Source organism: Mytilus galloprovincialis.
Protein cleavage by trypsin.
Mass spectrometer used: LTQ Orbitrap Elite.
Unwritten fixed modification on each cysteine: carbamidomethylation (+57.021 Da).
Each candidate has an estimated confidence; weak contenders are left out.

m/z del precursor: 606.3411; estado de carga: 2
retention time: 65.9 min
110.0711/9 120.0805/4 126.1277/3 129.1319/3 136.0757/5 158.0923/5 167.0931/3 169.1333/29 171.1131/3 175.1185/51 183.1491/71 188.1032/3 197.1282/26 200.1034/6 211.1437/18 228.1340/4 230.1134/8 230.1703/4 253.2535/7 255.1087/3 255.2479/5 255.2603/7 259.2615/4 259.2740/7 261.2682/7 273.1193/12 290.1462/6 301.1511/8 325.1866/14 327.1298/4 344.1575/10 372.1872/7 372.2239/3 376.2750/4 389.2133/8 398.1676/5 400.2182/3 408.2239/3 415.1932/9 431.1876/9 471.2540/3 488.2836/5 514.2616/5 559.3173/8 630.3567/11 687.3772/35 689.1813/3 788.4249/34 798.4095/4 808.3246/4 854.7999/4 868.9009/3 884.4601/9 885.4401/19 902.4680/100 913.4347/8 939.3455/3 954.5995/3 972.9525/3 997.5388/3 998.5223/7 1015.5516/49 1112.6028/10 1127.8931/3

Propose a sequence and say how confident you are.
VPINTGAAVVDR
Assignment confidence: 99%

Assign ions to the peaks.
902.4680 y9, 183.1491 internal PI-CO, 175.1185 y1, 1015.5516 y10, 687.3772 y7, 788.4249 y8, 169.1333 a2, 197.1282 b2, 885.4401 y9-NH3, 211.1437 internal PI, 325.1866 internal PIN, 273.1193 y2-NH3, 630.3567 y6, 1112.6028 y11, 344.1575 internal NTGA, 884.4601 y9-H2O, 559.3173 y5, 301.1511 internal TGAA, 389.2133 y3, 230.1134 internal TGA, 372.1872 y3-NH3, 998.5223 y10-NH3, 200.1034 internal GAA, 290.1462 y2, 488.2836 y4, 158.0923 y1-NH3, 228.1340 internal IN, 171.1131 internal AV, 997.5388 y10-H2O, 471.2540 y4-NH3

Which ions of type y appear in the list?
y1, y2, y3, y4, y5, y6, y7, y8, y9, y10 and y11.